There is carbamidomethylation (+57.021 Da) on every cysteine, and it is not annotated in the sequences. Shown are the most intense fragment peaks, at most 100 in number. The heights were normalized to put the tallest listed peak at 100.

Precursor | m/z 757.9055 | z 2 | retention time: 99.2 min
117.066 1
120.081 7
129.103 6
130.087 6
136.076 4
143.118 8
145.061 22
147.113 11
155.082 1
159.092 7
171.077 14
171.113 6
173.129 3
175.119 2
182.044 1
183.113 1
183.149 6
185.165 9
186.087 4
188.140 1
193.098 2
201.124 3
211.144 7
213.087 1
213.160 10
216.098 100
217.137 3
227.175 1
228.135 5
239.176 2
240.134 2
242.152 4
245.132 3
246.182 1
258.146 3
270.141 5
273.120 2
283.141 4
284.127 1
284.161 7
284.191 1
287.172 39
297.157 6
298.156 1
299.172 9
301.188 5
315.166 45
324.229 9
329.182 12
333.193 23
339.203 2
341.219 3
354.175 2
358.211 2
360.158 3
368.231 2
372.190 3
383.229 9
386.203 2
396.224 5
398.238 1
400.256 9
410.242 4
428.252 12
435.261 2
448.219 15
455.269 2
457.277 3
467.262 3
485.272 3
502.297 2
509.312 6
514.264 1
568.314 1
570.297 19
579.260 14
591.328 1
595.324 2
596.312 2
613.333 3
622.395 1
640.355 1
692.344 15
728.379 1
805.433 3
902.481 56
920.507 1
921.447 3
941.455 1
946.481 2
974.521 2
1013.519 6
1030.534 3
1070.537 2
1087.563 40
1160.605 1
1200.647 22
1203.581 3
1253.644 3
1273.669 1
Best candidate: SGAVLGQPILMDWK [secure, 99%]
Theoretical neutral mass: 1513.7963 Da | Neutral mass: 1513.796 Da | Stretches of unproven order: S1-G2
Ion assignments: 216.098 (b3), 902.481 (y7), 315.166 (b4), 1087.563 (y9), 287.172 (a4), 333.193 (y2), 1200.647 (y10), 145.061 (b2), 570.297 (int PILMD), 692.344 (y5), 448.219 (y3), 579.260 (y4), 428.252 (b5), 147.113 (y1), 213.160 (int VL), 185.165 (int VL-CO), 324.229 (int PIL), 400.256 (a5), 299.172 (int LGQ), 143.118 (int AV-CO), 211.144 (int PI), 159.092 (immonium W), 1013.519 (y8-NH3), 297.157 (b4-H2O), 130.087 (y1-NH3), 171.113 (int AV), 183.149 (int PI-CO), 129.103 (y1-H2O), 228.135 (int GAV), 396.224 (int LGQP), 283.141 (int GQP), 186.087 (int GQ), 410.242 (b5-H2O), 217.137 (int LM-CO), 1030.534 (y8), 467.262 (b6-H2O), 457.277 (a6), 245.132 (int LM), 613.333 (b7), 360.158 (int LMD), 341.219 (int GAVL), 485.272 (b6), 805.433 (y6), 1070.537 (y9-NH3), 595.324 (b7-H2O), 455.269 (int PILM), 339.203 (int QPI), 117.066 (a2), 227.175 (int IL), 398.238 (int VLGQ)

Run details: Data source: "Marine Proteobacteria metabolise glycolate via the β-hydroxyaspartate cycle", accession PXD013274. Organism(s): Paracoccus denitrificans PD1222. Sample conditions: strain: PD1222; material: cells; time: mid-exponential phase; extract: SDS lysate, tryptic peptides (SP3). Protein cleavage by trypsin. Spectra from Q Exactive.